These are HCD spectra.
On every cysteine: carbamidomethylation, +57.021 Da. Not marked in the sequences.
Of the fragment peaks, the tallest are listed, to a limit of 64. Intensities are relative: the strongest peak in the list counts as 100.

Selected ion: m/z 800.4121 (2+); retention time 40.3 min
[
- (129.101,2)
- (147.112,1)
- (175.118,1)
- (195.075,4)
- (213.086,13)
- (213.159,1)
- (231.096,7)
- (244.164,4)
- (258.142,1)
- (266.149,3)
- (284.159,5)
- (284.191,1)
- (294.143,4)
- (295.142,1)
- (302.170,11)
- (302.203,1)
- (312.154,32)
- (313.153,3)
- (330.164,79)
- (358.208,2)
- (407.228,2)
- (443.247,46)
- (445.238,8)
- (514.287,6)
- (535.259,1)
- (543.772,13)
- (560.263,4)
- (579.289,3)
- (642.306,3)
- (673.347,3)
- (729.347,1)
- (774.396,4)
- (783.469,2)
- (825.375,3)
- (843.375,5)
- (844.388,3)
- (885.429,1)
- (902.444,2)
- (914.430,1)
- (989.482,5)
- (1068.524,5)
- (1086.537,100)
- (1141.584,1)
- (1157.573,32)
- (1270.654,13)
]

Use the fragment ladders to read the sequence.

Precursor: m/z 800.4121; charge: 2+; neutral mass: 1598.810 Da.

y ladder as read from the C-terminus, with water plus a proton (19.018) as the base:
y1 147.112: +128.094 = K
y2 244.164: +97.052 = P
y3 358.208: +114.044 = N
y4 445.238: +87.030 = S
y5 560.263: +115.025 = D
y6 673.347: +113.084 = L/I
y7 774.396: +101.049 = T
y8 902.444: +128.048 = Q
y9 989.482: +87.038 = S
y10 1086.537: +97.055 = P
y11 1157.573: +71.036 = A
y12 1270.654: +113.081 = L/I
Remaining mass between the last y ion and MH+: 329.16 = a stretch that the mass alone does not identify

b ions, from the N-terminus, starting at a proton (1.007):
b2 231.096: +230.089 = a gap consistent with E + T
b3 330.164: +99.068 = V
b4 443.247: +113.083 = L/I
b5 514.287: +71.040 = A

Sequence with mass gaps: <230.089>VLAPSQTLDSNPK. L is written for L/I.

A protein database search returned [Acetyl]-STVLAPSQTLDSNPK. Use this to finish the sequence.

The gap of 230.089 is [Acetyl]-ST, calculated 230.090.
The whole peptide comes to 1598.815 Da, against 1598.810 measured.

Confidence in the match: 99%
Identified fragments: y1-H2O 129.101, y1 147.112, b2-H2O 213.086, int VL 213.159, b2 231.096, y2 244.164, a3 302.170, b3-H2O 312.154, b3 330.164, y3 358.208, b4 443.247, y4 445.238, b5 514.287, y10-NH3^2 535.259, y10^2 543.772, y5 560.263, y11^2 579.289, int PSQTLD 642.306, y6 673.347, y7 774.396, y8-NH3 885.429, y8 902.444, y9 989.482, y10-H2O 1068.524, y10 1086.537, y11 1157.573, y12 1270.654